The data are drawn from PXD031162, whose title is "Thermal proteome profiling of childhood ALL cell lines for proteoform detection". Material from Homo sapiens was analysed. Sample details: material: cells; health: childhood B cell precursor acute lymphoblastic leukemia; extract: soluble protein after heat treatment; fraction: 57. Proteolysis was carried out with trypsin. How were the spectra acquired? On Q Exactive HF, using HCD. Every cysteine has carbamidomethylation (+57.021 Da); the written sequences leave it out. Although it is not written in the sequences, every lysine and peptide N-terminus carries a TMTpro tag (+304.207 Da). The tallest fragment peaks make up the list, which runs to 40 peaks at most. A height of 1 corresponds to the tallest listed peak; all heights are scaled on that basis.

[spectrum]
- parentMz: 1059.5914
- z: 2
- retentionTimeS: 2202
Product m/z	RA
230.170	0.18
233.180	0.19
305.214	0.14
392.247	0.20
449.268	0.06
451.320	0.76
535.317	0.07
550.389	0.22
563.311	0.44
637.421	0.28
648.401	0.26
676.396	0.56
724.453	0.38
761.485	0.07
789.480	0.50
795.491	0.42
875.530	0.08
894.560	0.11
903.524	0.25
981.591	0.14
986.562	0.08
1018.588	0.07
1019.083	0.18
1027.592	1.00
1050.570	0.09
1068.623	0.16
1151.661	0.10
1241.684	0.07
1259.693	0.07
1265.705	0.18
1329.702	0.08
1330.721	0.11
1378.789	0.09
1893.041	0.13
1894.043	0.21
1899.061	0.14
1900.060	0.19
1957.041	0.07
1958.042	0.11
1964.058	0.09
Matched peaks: cleaved tag at 305.214, b1 at 392.247, b2 at 449.268, y1 at 451.320, a3 at 535.317, y2 at 550.389, b3 at 563.311, y3 at 637.421, a4 at 648.401, b4 at 676.396, y4 at 724.453, a5 at 761.485, b5 at 789.480, y5 at 795.491, a6 at 875.530, y6 at 894.560, b6 at 903.524, y7 at 981.591, b7-64 at 986.562, p-64^2 at 1027.592, y8 at 1068.623, y9-64 at 1151.661, b10-64 at 1259.693, y10-64 at 1265.705, y10 at 1329.702, y11-64 at 1378.789
Candidate sequences:
1) SGNIINM[Oxidation]SSVASSVK (almost certain)
Modifications: oxidation on M7
Elemental formula: C77[13C]14H158N20[15N]4O30S
Share of listed intensity explained: 79%
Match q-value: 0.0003
Taxon: Homo sapiens
Precursor neutral mass: 2117.168 Da
Order not fixed by the main ion series: none